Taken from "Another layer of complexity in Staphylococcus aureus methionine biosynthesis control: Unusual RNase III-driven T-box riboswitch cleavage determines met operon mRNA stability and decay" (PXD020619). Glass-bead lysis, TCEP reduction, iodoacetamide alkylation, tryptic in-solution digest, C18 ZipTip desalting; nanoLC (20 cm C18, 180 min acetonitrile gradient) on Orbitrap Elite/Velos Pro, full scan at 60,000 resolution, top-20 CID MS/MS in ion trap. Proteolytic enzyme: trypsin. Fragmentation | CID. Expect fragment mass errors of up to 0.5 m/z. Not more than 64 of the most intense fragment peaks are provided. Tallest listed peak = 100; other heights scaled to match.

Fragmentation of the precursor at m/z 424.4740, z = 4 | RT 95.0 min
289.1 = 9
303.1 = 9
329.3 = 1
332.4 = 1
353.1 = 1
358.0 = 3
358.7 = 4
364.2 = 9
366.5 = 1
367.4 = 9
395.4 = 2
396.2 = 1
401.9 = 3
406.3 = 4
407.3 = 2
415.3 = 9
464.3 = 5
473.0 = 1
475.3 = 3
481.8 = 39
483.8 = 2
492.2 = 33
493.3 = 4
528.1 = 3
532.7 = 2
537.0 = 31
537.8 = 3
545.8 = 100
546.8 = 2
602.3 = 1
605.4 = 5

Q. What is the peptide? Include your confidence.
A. ITNYIQDLASHFHK(+8)
Probability correct: 99%

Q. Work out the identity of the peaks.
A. {"289.1": "y4++", "545.8": "y9++", "364.2": "y9+++", "492.2": "b4", "605.4": "b5 +I", "303.1": "b5++", "367.4": "b6++ +Q", "415.3": "y7-H2O++", "493.3": "b4 isotope"}

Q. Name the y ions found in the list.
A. y4 and y9.

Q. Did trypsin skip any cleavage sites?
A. No, none.

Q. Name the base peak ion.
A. The peak at m/z 545.8 is the ion y9++, which here means the last 9 residues (QDLASHFHK), charge 2+.

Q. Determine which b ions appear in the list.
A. b4, b5 and b6.